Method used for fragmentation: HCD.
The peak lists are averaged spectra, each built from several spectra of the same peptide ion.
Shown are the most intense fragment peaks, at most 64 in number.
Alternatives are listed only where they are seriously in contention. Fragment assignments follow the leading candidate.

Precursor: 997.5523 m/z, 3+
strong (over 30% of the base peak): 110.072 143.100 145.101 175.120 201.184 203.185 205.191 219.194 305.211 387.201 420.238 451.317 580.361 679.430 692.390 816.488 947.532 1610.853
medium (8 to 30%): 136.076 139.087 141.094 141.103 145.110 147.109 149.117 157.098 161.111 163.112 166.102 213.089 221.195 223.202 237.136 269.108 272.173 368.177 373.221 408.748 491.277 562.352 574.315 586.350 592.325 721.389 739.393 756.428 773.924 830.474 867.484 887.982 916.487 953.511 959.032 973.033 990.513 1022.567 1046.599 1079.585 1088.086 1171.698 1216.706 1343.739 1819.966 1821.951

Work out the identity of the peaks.
y1+ = 451.32 | y2+ = 580.36 | y3+ = 679.43 | y4+ = 816.49 | y4++ = 408.75 | y5+ = 947.53 | y6+ = 1046.60 | y8+ = 1216.71 | y13+ = 1819.97 | b1+ = 420.24 | b2+ = 491.28 | b3+ = 592.33 | b4+ = 739.39 | b5+ = 1171.70 | b5++ = 586.35 | b7++ = 692.39 | b8++ = 773.92 | b9++ = 830.47 | b10++ = 887.98 | b11++ = 916.49 | b12++ = 973.03 | b13++ = 1022.57 | b14++ = 1088.09 | y2-H2O+ = 562.35 | b3-H2O+ = 574.32 | b4-H2O+ = 721.39 | internal PD = 213.09 | internal HV = 237.14 | internal MH = 269.11 | internal VMH = 368.18 | imm(H) = 110.07 | imm(Y) = 136.08 | tag ion = 305.21

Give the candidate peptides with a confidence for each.
(itraq8)-DATFK(itraq8)PDYLDGLVMHVEK(itraq8)
Estimated confidence: high

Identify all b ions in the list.
b1, b2, b3, b4, b5, b7, b8, b9, b10, b11, b12, b13 and b14.